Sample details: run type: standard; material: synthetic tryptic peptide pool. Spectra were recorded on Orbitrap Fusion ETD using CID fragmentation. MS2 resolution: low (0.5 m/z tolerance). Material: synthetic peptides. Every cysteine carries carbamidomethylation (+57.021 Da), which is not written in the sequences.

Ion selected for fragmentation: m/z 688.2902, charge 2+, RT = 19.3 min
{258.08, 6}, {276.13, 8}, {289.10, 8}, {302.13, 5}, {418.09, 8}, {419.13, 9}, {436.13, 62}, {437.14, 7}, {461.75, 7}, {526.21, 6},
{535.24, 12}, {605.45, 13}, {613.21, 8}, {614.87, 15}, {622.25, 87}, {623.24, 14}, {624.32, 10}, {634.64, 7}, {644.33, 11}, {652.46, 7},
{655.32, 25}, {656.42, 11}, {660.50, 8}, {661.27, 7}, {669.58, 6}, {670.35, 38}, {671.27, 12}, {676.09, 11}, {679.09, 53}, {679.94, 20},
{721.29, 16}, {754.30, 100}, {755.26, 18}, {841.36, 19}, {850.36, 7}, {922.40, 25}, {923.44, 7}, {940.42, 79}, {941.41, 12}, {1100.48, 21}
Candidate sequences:
  HSEATEVSVCQE 0.90
Mods: only the fixed ones; Calculated mass: 1374.5722 Da; Precursor mass error: -4.6 ppm; Measured neutral mass: 1374.566 Da; Order taken from the database: H1-T5
Assigned peaks:
- 258.08: y2-H2O
- 276.13: y2
- 418.09: y3-H2O
- 419.13: y3-NH3
- 436.13: y3
- 437.14: y3 M+1
- 461.75: b9-H2O++
- 526.21: b5
- 535.24: y4
- 614.87: b11++
- 622.25: y5
- 623.24: y5 M+1
- 655.32: b6
- 656.42: b6 M+1
- 679.09: precursor-H2O++
- 721.29: y6
- 754.30: b7
- 755.26: b7 M+1
- 841.36: b8
- 850.36: y7
- 922.40: b9-H2O
- 940.42: b9
- 941.41: b9 M+1
- 1100.48: b10